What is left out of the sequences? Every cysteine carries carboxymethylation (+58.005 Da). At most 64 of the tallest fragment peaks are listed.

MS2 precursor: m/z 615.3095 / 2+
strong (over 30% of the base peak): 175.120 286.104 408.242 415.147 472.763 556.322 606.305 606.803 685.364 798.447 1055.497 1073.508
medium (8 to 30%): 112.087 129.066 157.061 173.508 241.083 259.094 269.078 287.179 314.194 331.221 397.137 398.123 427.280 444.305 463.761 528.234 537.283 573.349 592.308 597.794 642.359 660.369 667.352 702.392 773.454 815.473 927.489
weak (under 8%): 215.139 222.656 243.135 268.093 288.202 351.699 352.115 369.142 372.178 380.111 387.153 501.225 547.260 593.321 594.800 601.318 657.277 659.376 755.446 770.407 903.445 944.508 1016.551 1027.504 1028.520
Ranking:
1) (fo)-QEELEEIRR [probable]
Modified residues: formylation on the N-terminus
Elemental formula: C50H84N16O20
Theoretical neutral mass: 1228.6048 Da
Error: -0.3 ppm
Bonds covered: 8 of 8
Organism: Mytilus edulis
Observed mass: 1228.604 Da
Order not fixed by the main ion series: none
Interpreted peaks: {"112.087": "imm(R-NH3)", "129.066": "a1", "157.061": "b1", "175.120": "y1", "215.139": "int EL-CO", "241.083": "int EE-H2O", "243.135": "int EL", "259.094": "int EE", "268.093": "b2-H2O", "269.078": "b2-NH3", "286.104": "b2", "287.179": "y4++", "314.194": "y2-NH3", "331.221": "y2", "351.699": "y5++", "372.178": "int EEL", "387.153": "a3", "397.137": "b3-H2O", "398.123": "b3-NH3", "408.242": "y6++", "415.147": "b3", "427.280": "y3-NH3", "444.305": "y3", "463.761": "y7-H2O++", "472.763": "y7++", "528.234": "b4", "537.283": "y8++", "556.322": "y4-NH3", "573.349": "y4", "606.305": "precursor-H2O++", "606.803": "precursor-NH3++", "657.277": "b5", "685.364": "y5-NH3", "702.392": "y5", "798.447": "y6-NH3", "815.473": "y6", "927.489": "y7-NH3", "1027.504": "a8", "1055.497": "b8"}

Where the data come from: Organism: Mytilus edulis. enzyme=trypsin. The spectra were recorded on Orbitrap Fusion.